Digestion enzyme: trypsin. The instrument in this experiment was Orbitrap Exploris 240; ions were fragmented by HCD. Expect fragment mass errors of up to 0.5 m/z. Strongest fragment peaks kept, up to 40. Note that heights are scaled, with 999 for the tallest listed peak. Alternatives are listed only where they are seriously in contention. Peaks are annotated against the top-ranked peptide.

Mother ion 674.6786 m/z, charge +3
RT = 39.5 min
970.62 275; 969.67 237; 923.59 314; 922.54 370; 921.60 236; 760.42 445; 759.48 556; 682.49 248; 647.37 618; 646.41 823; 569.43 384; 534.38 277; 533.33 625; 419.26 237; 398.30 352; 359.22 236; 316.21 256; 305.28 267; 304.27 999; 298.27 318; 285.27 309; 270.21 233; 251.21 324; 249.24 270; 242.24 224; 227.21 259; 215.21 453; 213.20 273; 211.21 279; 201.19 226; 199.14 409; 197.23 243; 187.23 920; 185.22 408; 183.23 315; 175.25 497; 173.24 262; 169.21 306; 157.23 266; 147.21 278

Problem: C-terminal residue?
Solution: It is arginine (R).

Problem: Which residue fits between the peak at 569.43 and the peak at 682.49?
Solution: Gap 113.06: leucine or isoleucine (L/I), residue mass 113.08.

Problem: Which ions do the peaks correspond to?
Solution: 304.27 (y2); 646.41 (y5); 533.33 (y4); 759.48 (y6); 175.25 (y1); 569.43 (b5); 922.54 (y7); 285.27 (b5++); 534.38 (y4 iso1); 213.20 (b2-NH3); 157.23 (y1-H2O); 682.49 (b6); 969.67 (b9); 419.26 (y3); 359.22 (b3)

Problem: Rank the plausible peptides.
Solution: KTEPIIATDMYLINDER
Match confidence: 99%